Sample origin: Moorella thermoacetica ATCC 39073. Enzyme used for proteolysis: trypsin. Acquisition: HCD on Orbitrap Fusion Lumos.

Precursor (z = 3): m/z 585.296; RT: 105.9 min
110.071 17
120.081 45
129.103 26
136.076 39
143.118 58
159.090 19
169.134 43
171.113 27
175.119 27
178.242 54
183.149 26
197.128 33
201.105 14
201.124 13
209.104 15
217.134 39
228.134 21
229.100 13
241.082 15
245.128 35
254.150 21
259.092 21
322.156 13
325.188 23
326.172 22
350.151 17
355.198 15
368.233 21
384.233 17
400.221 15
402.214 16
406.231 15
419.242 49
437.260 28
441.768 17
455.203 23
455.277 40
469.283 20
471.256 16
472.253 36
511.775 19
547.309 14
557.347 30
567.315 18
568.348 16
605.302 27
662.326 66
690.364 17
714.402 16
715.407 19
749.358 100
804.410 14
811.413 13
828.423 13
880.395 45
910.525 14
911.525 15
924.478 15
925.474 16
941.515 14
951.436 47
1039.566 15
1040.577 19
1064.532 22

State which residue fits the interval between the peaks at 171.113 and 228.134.
The spacing of 57.021 matches glycine (G), whose residue mass is 57.021.

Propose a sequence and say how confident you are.
* AVGIYWLAMSGGEPFR, 0.99

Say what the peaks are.
Imm-F = 120.08, Imm-Y = 136.08, a2 = 143.12, Imm-W = 159.09, b2 = 171.11, y1 = 175.12, b3 = 228.13, y3-NH3 = 402.21, y3 = 419.24, y5 = 605.30, y6 = 662.33, b6 = 690.36, y7 = 749.36, y8 = 880.40, y9 = 951.44, y10 = 1064.53